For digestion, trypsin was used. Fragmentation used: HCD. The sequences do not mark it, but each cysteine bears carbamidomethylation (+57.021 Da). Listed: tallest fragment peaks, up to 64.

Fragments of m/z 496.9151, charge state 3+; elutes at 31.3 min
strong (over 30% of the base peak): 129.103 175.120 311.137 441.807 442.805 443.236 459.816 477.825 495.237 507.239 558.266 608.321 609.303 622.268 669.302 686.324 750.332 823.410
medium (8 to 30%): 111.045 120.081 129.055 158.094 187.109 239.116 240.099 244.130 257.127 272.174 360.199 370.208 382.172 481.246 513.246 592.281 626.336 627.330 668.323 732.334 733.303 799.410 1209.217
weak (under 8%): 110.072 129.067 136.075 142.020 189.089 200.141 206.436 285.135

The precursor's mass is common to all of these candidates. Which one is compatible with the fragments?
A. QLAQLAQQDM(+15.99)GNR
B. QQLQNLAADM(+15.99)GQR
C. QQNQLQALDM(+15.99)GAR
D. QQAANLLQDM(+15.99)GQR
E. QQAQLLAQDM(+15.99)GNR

Option D. Matched ions (b and y): 1 for A, 6 for B, 2 for C, 8 for D and 2 for E.

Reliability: confident, 99%
Annotation: 158.09 (y1-NH3); 175.12 (y1); 239.12 (b2-H2O); 240.10 (b2-NH3); 257.13 (b2); 311.14 (b3-NH3); 360.20 (y3); 382.17 (b4-NH3); 495.24 (b5-H2O); 507.24 (y4); 513.25 (b5); 558.27 (y5-CH4SO); 608.32 (b6-H2O); 609.30 (b6-NH3); 622.27 (y5); 626.34 (b6); 686.32 (y6-CH4SO); 733.30 (y6-NH3); 750.33 (y6); 799.41 (y7-CH4SO)